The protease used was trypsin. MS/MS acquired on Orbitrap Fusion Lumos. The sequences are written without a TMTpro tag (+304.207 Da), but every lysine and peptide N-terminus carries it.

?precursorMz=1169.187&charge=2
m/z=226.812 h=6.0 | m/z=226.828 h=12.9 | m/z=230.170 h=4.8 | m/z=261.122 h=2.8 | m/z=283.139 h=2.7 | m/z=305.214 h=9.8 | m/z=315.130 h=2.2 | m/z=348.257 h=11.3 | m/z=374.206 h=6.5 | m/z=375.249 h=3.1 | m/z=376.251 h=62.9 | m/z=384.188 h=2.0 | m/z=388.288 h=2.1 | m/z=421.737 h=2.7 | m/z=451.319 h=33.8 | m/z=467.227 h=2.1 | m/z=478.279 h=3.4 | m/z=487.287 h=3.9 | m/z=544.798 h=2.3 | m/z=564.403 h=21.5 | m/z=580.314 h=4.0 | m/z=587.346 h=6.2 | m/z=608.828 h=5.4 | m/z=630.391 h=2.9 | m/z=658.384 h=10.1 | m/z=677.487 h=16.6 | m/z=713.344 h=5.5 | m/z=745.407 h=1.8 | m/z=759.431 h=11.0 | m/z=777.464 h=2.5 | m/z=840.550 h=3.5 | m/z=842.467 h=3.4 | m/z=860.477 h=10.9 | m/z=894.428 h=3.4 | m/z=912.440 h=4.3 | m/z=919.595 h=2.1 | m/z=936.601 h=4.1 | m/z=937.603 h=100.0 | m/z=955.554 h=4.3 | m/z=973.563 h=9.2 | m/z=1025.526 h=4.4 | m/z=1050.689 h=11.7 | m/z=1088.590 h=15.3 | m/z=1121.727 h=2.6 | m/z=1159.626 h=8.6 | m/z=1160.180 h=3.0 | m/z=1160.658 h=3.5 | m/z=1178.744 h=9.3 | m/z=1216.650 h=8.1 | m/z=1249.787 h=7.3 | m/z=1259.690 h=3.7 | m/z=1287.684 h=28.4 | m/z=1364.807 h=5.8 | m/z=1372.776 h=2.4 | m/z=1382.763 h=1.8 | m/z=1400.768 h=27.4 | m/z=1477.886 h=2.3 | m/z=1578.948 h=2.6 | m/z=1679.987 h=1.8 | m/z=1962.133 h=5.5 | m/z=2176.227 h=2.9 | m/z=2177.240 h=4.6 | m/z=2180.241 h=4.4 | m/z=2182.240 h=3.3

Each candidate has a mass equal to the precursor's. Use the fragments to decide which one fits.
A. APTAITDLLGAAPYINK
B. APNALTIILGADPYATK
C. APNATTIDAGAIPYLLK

C, APNATTIDAGAIPYLLK.

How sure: 99%
Fragment ions: y5 937.60, b1 376.25, y1 451.32, b11 1287.68, b12 1400.77, y2 564.40, y3 677.49, b8 1088.59, y6 1050.69, a1 348.26, b5 759.43, b6 860.48, b4 658.38, tag ion 305.21, y8 1178.74, b7 973.56, b9 1159.63, b10 1216.65, y9 1249.79, internal IPY 374.21, b3 587.35, y10 1364.81, y16 1962.13, b7-H2O 955.55, internal IPYL 487.29, a11 1259.69, y4 840.55, b6-H2O 842.47, prec-H2O^2 1160.18, a4 630.39, internal PY 261.12, internal PNA 283.14, y12 1578.95, y7 1121.73, a12 1372.78, y11 1477.89, internal DAGA 315.13, internal PNAT 384.19, b12-H2O 1382.76, y13 1679.99